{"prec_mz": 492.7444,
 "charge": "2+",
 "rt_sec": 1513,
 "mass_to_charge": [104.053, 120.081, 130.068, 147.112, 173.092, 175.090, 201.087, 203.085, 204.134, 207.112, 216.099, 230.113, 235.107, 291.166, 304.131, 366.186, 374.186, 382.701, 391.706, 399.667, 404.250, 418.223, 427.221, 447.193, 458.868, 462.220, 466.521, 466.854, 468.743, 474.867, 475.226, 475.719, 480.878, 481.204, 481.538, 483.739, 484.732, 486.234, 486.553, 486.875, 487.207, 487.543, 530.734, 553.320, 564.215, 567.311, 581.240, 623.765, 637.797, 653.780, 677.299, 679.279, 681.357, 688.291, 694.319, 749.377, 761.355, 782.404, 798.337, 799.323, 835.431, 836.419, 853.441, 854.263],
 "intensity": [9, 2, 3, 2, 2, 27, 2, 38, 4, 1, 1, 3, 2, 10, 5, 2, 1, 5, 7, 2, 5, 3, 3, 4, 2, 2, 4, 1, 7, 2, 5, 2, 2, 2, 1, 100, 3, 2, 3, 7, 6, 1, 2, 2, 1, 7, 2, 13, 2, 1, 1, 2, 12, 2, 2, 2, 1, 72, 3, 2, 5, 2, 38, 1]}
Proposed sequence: MATNYLSGK
Match probability: 99%
Chemical formula: C42H69N11O14S | Precursor mass error: -0.4 ppm | Observed mass: 983.474 Da
What each peak is:
104.053,immonium M
147.112,y1
173.092,int. AT
175.090,a2
203.085,b2
204.134,y2
216.099,int. TN
291.166,y3
304.131,b3
382.701,y7-H2O²⁺
391.706,y7²⁺
404.250,y4
418.223,y8-H2O²⁺
427.221,y8²⁺
483.739,precursor-H2O²⁺
564.215,b5-NH3
567.311,y5
581.240,b5
677.299,b6-NH3
681.357,y6
694.319,b6
782.404,y7
835.431,y8-H2O
836.419,y8-NH3
853.441,y8

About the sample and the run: Experimental condition: run type: standard. Fragmentation type: HCD. The sample consists of synthetic peptides.